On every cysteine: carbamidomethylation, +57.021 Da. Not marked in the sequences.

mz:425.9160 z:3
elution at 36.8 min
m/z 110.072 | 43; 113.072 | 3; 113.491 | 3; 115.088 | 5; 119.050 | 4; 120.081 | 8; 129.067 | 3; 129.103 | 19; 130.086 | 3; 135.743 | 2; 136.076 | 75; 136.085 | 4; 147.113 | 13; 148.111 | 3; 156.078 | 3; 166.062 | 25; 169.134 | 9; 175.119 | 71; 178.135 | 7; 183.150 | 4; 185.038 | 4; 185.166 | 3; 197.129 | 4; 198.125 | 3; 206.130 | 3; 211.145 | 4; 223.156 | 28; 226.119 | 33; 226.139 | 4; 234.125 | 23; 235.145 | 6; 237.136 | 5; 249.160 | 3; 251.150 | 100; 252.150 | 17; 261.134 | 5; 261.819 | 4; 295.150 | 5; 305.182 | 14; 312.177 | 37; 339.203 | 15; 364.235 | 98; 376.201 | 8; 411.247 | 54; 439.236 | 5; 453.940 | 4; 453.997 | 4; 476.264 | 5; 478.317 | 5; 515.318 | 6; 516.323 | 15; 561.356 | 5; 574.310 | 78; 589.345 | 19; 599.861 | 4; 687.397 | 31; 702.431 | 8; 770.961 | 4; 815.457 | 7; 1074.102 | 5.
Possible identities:
#1 IHIPQIYVHR, 99%
Modified residues: none | Formula: C60H94N18O13 | Calculated mass: 1274.7248 Da | Mass error: +1.1 ppm | Share of listed intensity explained: 73% | Backbone bonds with an ion: 8 of 9 | From protein: Succinyl-CoA:3-ketoacid coenzyme A transferase 1, mitochondrial (OXCT1, P55809) | Protein's organism: Homo sapiens
Fragment ions: 251.150 is b2, 364.235 is b3, 574.310 is y4, 136.076 is immonium Y, 175.119 is y1, 411.247 is y3, 110.072 is immonium H, 312.177 is y2, 226.119 is internal PQ, 687.397 is y5, 223.156 is a2, 589.345 is b5, 339.203 is internal IPQ, 702.431 is b6, 815.457 is y6, 476.264 is internal HIPQ, 237.136 is internal VH, 295.150 is y2-NH3, 183.150 is internal IP-CO, 211.145 is internal IP, 198.125 is internal PQ-CO, 206.130 is y3^2

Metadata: The sample is from Homo sapiens. The fragmentation method was HCD.